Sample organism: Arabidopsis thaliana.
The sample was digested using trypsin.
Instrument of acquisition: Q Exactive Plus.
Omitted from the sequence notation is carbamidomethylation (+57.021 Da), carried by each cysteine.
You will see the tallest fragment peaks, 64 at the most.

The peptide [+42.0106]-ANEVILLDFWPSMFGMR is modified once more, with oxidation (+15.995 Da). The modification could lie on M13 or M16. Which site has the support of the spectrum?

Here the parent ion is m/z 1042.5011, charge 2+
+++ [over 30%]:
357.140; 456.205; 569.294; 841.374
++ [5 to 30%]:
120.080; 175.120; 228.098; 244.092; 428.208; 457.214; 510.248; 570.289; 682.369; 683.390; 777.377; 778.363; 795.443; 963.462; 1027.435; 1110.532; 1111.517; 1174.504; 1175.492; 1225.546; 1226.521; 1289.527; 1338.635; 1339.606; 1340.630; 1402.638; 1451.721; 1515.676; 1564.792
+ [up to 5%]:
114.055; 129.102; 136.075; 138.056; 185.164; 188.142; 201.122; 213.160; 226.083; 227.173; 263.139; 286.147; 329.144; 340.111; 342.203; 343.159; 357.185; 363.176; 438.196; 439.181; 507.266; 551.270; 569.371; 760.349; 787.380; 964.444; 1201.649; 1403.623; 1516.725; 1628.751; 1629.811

Looking at y3 at 363.176 and y4 at 510.248, the match is with M13, not with M16. Assigned site M13: [+42.0106]-ANEVILLDFWPSM[+15.9949]FGMR.

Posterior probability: 0.99
Identified fragments:
y1	175.120
y3	363.176
y4	510.248
y7	841.374
y8	1027.435
y9	1174.504
y10	1289.527
y11	1402.638
b1	114.055
b2	228.098
b3	357.140
b4	456.205
b5	569.294
b6	682.369
y10-CH4SO	1225.546
y11-CH4SO	1338.635
y13-CH4SO	1564.792
b3-NH3	340.111
b4-H2O	438.196
b4-NH3	439.181
a3	329.144
internal VI-CO	185.164
internal VI	213.160
internal NE-H2O	226.083
internal IL	227.173
internal NE	244.092
internal EVI	342.203
internal NEV	343.159
imm. F	120.080